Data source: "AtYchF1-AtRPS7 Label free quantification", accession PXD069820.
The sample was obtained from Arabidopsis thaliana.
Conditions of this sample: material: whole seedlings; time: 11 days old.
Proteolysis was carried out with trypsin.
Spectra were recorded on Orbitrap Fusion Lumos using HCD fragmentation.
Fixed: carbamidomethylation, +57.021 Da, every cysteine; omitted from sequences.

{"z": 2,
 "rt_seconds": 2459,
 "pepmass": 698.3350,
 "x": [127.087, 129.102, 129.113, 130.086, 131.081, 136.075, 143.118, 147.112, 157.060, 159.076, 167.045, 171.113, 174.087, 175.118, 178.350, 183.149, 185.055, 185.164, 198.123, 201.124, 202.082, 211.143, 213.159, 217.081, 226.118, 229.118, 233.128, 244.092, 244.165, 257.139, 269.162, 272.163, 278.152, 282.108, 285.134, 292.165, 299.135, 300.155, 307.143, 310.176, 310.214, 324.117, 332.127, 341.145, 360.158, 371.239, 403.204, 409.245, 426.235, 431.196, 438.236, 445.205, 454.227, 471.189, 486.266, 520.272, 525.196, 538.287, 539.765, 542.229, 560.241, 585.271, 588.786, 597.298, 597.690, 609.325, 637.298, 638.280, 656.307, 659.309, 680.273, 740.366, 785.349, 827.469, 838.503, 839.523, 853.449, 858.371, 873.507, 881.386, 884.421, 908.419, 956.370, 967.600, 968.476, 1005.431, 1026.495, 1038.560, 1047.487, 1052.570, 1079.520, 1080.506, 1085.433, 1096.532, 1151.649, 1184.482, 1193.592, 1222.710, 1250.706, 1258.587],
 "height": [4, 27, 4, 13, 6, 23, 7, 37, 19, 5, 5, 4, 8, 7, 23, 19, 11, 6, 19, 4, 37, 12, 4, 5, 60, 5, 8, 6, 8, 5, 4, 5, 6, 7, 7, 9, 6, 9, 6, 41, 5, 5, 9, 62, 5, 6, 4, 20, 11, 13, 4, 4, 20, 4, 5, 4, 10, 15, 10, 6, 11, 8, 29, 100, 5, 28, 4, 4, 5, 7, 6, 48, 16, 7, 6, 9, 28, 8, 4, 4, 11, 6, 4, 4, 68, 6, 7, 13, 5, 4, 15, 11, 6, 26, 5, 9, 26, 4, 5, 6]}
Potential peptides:
  SNPQDIMAEVYK as its M+1 isotope - good, 90%
PTMs: none; Bonds covered: 10 of 11; Order not fixed by the main ion series: S1-N2
Identified fragments:
- y(1) +K, 147.112
- y(2) +Y, 310.176
- y(3) +V, 409.245
- y(4) +E, 538.287
- y(5) +A, 609.325
- y(6) +M, 740.366
- y(7) +I, 853.449
- y(8) +D, 968.476
- y(9) +Q, 1096.532
- y(10) +P, 1193.592
- y(10)^2, 597.298
- b(2) +SN, 202.082
- b(3) +P, 299.135
- y(1)-18, 129.102
- y(1)-17, 130.086
- y(2)-18, 292.165
- y(4)-18, 520.272
- y(9)-18^2, 539.765
- y(10)-17^2, 588.786
- b(2)-17, 185.055
- b(3)-17, 282.108
- b(5)-17, 525.196
- b(6)-18, 637.298
- b(6)-17, 638.280
- a(2), 174.087
- int PQ-28, 198.123
- int DI-28, 201.124
- int PQ, 226.118
- int DI, 229.118
- int QD, 244.092
- int AEV, 300.155
- int MAE, 332.127
- int PQD, 341.145
- int DIM, 360.158
- int DIMA, 431.196
- int PQDI, 454.227
- int PQDIM, 585.271
- int PQDIMA, 656.307
- Imm-Y, 136.075